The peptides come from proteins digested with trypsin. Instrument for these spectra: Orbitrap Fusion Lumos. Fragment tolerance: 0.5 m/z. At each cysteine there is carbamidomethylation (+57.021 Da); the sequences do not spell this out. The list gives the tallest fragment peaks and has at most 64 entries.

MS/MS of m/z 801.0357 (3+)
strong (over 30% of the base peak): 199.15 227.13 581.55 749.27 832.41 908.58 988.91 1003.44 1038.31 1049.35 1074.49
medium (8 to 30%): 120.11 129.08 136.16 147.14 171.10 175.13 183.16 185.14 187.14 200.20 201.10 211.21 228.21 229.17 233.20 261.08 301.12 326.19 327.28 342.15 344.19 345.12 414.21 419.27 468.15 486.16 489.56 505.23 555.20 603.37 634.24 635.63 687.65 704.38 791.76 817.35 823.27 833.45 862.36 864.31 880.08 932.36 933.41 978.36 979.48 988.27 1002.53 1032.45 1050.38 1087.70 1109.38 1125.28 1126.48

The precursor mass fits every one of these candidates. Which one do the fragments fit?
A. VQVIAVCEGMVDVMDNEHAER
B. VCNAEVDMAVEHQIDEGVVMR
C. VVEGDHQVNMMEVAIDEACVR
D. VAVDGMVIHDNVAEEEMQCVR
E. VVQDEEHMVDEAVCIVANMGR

C, i.e. VVEGDHQVNMMEVAIDEACVR.

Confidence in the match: 99%
Interpreted peaks: 175.13 y1 +R; 505.23 y4 +ACV; 634.24 y5 +E; 749.27 y6 +D; 862.36 y7 +I; 933.41 y8 +A; 1032.45 y9 +V; 581.55 y10²⁺ +E; 199.15 b2 +VV; 864.31 b8; 978.36 b9 +N; 1109.38 b10 +M; 555.20 b10²⁺; 171.10 a2; 979.48 b9 13C